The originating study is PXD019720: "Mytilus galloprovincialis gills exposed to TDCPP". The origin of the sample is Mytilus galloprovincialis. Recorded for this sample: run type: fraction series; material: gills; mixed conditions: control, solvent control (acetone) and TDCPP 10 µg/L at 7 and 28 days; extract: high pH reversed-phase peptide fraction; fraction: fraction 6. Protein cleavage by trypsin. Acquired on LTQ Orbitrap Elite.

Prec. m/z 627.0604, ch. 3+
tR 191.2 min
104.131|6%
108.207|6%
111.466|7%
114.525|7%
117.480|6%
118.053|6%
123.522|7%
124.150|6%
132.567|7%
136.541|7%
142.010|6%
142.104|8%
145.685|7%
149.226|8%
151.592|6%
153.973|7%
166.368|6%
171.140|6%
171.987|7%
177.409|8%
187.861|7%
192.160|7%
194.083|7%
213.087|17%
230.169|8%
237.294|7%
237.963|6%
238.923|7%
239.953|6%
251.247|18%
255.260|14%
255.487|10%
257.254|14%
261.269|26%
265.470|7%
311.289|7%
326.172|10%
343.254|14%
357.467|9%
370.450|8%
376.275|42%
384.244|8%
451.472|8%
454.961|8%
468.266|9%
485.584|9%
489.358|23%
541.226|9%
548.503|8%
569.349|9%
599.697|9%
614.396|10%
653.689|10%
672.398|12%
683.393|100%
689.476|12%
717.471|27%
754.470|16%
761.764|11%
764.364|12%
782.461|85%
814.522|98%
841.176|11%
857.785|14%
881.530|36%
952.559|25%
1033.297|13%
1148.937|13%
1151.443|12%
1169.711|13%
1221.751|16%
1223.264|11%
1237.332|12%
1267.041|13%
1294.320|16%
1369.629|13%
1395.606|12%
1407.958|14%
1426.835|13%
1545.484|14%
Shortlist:
#1 [TMT6plex]-IPENVVAIPDLIK[TMT6plex]	secure
Molecular formula: C82[13C]8H153N17[15N]2O23
Calculated mass: 1878.1596 Da
Precursor mass error: -0.1 ppm
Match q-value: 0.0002
Protein: Glycerol-3-phosphate dehydrogenase [NAD(+)] (MGAL_10B089656, A0A8B6H6J5)
Species: Mytilus galloprovincialis
Precursor neutral mass: 1878.159 Da
Annotated peaks:
ion	m/z
tag ion	230.169
internal-IPD	326.172
b1	343.254
y1	376.275
y2	489.358
b3	569.349
b4	683.393
y4	717.471
a5	754.470
b5	782.461
y5	814.522
b6	881.530
b7	952.559